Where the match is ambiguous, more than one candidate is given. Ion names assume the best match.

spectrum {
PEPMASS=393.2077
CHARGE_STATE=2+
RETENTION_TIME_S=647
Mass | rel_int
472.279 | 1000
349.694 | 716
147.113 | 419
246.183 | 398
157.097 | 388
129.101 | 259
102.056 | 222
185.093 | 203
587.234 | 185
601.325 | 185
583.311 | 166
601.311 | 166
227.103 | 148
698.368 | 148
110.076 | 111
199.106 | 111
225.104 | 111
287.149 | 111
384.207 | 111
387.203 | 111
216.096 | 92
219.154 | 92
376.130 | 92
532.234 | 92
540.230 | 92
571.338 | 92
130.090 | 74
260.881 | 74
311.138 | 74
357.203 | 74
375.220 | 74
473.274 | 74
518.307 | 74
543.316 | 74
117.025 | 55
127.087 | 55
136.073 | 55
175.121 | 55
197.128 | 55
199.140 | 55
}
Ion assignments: 147.113 [y1 +K]; 246.183 [y2 +V]; 375.220 [y3 +E]; 472.279 [y4 +P]; 601.325 [y5 +E]; 698.368 [y6 +P]; 349.694 [y6++]; 185.093 [b2 +SP]; 540.230 [b5 +EPE]; 129.101 [y1-H2O]; 583.311 [y5-H2O]; 157.097 [a2]; 384.207 [prec-H2O++]; 227.103 [int PE]; 102.056 [imm. E]
Suggested sequence: SPEPEVK, secure, 99%
PTMs: none
Calculated mass: 784.3967 Da
Residues the ladder does not order: none

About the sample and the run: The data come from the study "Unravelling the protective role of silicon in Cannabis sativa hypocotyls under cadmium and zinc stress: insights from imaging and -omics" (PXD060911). The origin of the sample is Cannabis sativa. Sample conditions: material: hypocotyl; treatment: cadmium + silicon. Peptides were generated by digestion with trypsin. Setup: TripleTOF 6600, CID.